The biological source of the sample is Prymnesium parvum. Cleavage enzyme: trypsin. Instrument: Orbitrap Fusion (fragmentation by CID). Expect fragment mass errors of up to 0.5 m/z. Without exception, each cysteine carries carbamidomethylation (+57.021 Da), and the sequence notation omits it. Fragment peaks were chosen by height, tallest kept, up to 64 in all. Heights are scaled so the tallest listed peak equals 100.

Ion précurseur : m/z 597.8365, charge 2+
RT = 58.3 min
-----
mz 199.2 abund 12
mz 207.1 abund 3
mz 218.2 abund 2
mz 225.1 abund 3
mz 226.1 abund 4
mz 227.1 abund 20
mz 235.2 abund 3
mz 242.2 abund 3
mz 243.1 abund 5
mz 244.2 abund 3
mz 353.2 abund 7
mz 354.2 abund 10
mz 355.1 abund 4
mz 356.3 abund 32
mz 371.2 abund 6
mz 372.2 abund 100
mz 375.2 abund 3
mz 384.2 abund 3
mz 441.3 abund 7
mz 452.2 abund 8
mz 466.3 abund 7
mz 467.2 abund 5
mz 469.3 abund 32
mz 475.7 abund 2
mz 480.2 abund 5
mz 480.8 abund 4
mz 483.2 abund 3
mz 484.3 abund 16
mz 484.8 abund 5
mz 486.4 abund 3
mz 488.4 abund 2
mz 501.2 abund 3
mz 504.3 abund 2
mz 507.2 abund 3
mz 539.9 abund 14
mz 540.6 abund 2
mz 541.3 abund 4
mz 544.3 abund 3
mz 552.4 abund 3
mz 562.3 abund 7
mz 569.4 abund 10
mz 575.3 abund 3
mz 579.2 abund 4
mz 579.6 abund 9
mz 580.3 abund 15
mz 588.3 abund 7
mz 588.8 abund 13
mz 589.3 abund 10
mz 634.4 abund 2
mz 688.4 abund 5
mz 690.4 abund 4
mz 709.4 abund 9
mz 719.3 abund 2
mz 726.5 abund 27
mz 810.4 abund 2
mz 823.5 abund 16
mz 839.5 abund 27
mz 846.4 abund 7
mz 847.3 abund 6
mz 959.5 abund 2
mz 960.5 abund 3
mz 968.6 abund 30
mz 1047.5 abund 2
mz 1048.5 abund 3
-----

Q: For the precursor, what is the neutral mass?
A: The calculation (m/z − 1.00728) × 2 returns 1193.658 Da.

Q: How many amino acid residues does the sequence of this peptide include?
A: A total of 11 residues.

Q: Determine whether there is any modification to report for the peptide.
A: No, nothing to report.

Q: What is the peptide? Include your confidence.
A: ILELQPEPGAK, probability 0.99

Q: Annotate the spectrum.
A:
372.2 y4
469.3 b4
356.3 b3
968.6 y9
726.5 y7
839.5 y8
227.1 b2
484.3 y5-NH3
823.5 b7
580.3 b5-NH3 or y6-H2O
588.8 precursor-H2O++
199.2 a2
569.4 a5
354.2 y4-H2O
709.4 y7-NH3
441.3 a4
484.8 y9++
541.3 y10++
1048.5 b10
501.2 y5
960.5 b9-NH3
483.2 y5-H2O
959.5 b9-H2O
218.2 y2

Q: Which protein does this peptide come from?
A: Sperm-associated antigen 6 (AB1Y20_022743, A0AB34JKE8), residues 457 to 467.

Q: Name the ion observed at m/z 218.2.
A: The annotation at m/z 218.2 is y2, which stands for the last 2 residues (AK), charge 1+.

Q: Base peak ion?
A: mz=372.2; ion=y4; description=the last 4 residues (PGAK), charge 1+